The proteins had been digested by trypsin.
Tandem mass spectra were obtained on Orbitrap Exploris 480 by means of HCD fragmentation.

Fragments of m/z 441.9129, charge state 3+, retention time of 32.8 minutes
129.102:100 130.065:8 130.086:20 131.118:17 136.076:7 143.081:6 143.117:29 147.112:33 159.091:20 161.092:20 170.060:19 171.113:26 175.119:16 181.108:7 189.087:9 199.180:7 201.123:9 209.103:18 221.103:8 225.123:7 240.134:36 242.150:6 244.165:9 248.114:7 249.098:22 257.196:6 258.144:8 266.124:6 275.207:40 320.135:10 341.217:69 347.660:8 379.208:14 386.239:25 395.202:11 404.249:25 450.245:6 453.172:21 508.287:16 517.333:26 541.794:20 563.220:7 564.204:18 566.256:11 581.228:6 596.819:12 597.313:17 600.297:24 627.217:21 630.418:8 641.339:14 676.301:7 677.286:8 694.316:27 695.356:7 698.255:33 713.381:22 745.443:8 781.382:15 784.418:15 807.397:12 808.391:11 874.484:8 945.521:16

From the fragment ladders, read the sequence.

The uncharged mass of the precursor at m/z 441.9129 (3+) is 1322.717 Da.

Starting from water plus a proton (19.018), the y series reads from the C-terminus:
y1 147.112: +128.094 = K
y2 275.207: +128.095 = K
y3 404.249: +129.042 = E
y4 517.333: +113.084 = L/I
y5 630.418: +113.085 = L/I
y6 745.443: +115.025 = D
y7 874.484: +129.041 = E
y8 945.521: +71.037 = A
Last y -> MH+ (whole peptide): 378.20 = a gap (residues unknown)

Here is the b series, read from the N-terminus and starting from a proton (1.007):
b2 242.150: +241.143 = possibly L/I + Q
b3 379.208: +137.058 = H
b4 450.245: +71.037 = A
b6 694.316: +244.071 = possibly D + E, or M(+15.99) + P
b7 807.397: +113.081 = L/I

Result: <241.143>HAEDLLEKK, incomplete where a mass is shown. L is written for L/I.

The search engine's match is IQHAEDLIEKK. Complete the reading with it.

- IQ: calculated 241.143, observed 241.143
Whole peptide: calculated 1322.719 Da, measured 1322.717.

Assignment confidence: 99%
Explained peaks:
129.102	y1-H2O
130.086	y1-NH3
147.112	y1
225.123	b2-NH3
242.150	b2
257.196	y2-H2O
275.207	y2
347.660	b6++
379.208	b3
386.239	y3-H2O
404.249	y3
450.245	b4
453.172	internal-HAED
517.333	y4
541.794	y9++
596.819	y10-H2O++
597.313	y10-NH3++
630.418	y5
676.301	b6-H2O
677.286	b6-NH3
694.316	b6
745.443	y6
807.397	b7
874.484	y7
945.521	y8